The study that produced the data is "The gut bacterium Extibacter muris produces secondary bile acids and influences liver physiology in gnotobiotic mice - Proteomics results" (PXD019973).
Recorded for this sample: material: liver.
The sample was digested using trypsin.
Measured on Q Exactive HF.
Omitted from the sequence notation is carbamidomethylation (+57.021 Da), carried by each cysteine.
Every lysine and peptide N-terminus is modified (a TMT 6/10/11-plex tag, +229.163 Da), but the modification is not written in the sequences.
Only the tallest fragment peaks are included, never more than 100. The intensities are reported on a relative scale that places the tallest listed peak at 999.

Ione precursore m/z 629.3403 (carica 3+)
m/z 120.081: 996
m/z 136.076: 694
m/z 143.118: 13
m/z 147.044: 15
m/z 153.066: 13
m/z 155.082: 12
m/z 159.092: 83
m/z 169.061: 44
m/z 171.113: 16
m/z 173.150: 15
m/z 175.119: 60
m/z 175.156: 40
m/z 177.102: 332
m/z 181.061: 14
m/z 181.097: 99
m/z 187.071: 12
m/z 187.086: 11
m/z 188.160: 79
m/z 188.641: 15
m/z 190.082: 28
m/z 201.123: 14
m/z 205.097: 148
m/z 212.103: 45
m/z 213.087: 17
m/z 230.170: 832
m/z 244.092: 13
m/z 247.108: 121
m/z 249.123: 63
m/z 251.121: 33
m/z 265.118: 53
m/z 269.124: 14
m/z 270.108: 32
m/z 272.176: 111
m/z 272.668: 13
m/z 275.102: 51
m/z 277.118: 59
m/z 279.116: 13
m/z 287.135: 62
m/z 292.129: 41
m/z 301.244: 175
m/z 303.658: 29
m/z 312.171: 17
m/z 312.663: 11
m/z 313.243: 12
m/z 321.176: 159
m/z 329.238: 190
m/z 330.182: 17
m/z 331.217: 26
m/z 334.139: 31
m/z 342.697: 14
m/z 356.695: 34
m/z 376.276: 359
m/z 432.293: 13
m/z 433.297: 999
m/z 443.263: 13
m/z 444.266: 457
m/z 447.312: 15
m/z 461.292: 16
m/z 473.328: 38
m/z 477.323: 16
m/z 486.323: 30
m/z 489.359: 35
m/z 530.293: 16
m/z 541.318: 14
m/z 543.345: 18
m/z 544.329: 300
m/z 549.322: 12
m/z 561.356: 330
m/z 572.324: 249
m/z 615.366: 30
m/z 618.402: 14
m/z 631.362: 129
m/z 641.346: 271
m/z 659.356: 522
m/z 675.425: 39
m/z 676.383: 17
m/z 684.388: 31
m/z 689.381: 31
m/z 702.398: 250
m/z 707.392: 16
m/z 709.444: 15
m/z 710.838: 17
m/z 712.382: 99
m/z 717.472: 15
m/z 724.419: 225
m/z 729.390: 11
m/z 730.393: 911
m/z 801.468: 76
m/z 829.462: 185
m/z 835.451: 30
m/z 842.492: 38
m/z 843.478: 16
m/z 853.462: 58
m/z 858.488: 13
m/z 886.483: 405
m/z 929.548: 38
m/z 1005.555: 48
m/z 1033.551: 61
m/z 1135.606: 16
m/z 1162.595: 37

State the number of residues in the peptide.
Residues: 13.

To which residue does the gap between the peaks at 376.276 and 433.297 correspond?
The gap amounts to 57.021; the matching residue is glycine (G) at residue mass 57.021.

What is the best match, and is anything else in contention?
VDQSAVGFEYQGK 0.99

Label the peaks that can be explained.
y2 433.297; imm F 120.081; b5 730.393; cleaved tag 230.170; imm Y 136.076; b4 659.356; b2 444.266; b7 886.483; y1 376.276; internal GF-28 177.102; y3 561.356; a3 544.329; b4-18 641.346; a5 702.398; b3 572.324; y4 724.419; b1 329.238; b6 829.462; a1 301.244; internal GF 205.097; a4 631.362; b5-18 712.382; a6 801.468; internal FE-28 249.123; internal QSA 287.135; b8 1033.551; internal FE 277.118; y5 853.462; a8 1005.555; internal YQ 292.129; b9 1162.595; internal GFE 334.139; y5-18 835.451; y3-18 543.345; y4-17 707.392; internal AV 171.113; y1(2+) 188.641; internal QSA-18 269.124; internal DQ 244.092; a7 858.488; y3-17(2+) 272.668; internal AV-28 143.118

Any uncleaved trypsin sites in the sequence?
No missed cleavages.

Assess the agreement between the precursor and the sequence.
Calc. m/z 629.3402, error +0.2 ppm.

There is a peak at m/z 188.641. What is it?
The peak at m/z 188.641 is the ion y1(2+), which here means the last residue (K), charge 2+.

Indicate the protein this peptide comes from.
Src substrate cortactin (Cttn, Q60598), residues 132 to 144.